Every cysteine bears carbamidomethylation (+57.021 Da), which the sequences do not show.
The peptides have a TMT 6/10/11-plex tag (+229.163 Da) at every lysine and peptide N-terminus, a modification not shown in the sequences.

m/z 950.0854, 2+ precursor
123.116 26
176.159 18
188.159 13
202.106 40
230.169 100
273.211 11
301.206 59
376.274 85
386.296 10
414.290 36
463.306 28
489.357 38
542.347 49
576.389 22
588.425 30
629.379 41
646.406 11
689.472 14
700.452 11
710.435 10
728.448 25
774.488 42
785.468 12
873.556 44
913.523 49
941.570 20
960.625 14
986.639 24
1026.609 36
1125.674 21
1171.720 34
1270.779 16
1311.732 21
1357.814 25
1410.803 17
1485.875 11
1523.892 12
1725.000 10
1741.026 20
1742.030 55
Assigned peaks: 230.169 is cleaved tag | 273.211 is a(1) | 301.206 is b(1) | 376.274 is y(1) | 386.296 is a(2) | 414.290 is b(2) | 489.357 is y(2) | 542.347 is b(3) | 588.425 is y(3) | 629.379 is b(4) | 700.452 is a(5) | 710.435 is b(5)-H2O | 728.448 is b(5) | 774.488 is y(5) | 785.468 is b(6) | 873.556 is y(6) | 913.523 is b(7) | 941.570 is p-NH3²⁺ | 986.639 is y(7) | 1026.609 is b(8) | 1125.674 is b(9) | 1171.720 is y(9) | 1270.779 is y(10) | 1311.732 is b(11) | 1357.814 is y(11) | 1410.803 is b(12) | 1485.875 is y(12) | 1523.892 is b(13)
Best candidate: ALQSVGQIVGEVLK, probability 99%
Formula: C80[13C]8H153N19[15N]2O24; Error: -2.3 ppm; Bond coverage: 12 of 13; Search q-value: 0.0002; Source protein: AAA+ ATPase domain-containing protein (NEMVEDRAFT_v1g215693, A7SQ60); Taxon: Nematostella vectensis; Stretches of unproven order: G10-E11

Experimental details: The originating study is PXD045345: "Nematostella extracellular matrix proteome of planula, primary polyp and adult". The biological source of the sample is Nematostella vectensis. Sample details: material: decellularized mesoglea (extracellular matrix). Protease for the digest: trypsin. Acquisition was done on Q Exactive.